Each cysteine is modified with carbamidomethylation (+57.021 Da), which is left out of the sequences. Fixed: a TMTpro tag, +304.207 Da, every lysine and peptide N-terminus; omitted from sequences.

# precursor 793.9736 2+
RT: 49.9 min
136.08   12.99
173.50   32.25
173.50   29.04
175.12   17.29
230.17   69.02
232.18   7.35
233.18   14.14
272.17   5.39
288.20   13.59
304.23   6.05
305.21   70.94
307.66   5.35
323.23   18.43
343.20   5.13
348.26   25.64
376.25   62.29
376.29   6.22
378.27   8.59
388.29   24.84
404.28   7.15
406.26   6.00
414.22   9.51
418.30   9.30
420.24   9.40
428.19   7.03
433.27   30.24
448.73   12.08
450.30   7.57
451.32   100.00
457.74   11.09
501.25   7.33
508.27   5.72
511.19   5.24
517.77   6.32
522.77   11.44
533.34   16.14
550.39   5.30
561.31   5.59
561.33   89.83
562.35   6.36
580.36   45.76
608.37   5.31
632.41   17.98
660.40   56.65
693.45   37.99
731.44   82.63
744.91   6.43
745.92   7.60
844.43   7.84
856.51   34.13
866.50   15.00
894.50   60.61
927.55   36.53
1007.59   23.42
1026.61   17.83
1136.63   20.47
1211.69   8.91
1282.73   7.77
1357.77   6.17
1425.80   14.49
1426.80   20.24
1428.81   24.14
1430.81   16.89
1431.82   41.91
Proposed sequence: AGQVAYLEK
Match confidence: 0.99
Elemental formula: C60[13C]14H121N13[15N]4O20 | Monoisotopic mass: 1585.9325 Da | Precursor mass error: +0.1 ppm | Intensity explained: 62% | Bond coverage: 8 of 8 | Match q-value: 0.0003 | Neutral mass: 1585.933 Da
Matched peaks: 451.32 = y1; 561.33 = b3; 731.44 = b5; 305.21 = intact tag; 376.25 = b1; 894.50 = b6; 660.40 = b4; 580.36 = y2; 693.45 = y3; 927.55 = y5; 856.51 = y4; 433.27 = b2; 348.26 = a1; 1007.59 = b7; 1136.63 = b8; 632.41 = a4; 1026.61 = y6; 533.34 = a3; 866.50 = a6; 136.08 = imm. Y; 420.24 = y4-NH3^2; 1211.69 = y8; 562.35 = y2-H2O

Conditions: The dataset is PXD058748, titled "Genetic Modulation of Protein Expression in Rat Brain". The biological source of the sample is Rattus norvegicus. The peptides result from digestion with trypsin. The peptide ions were fragmented by HCD; the mass spectrometer was Orbitrap Fusion.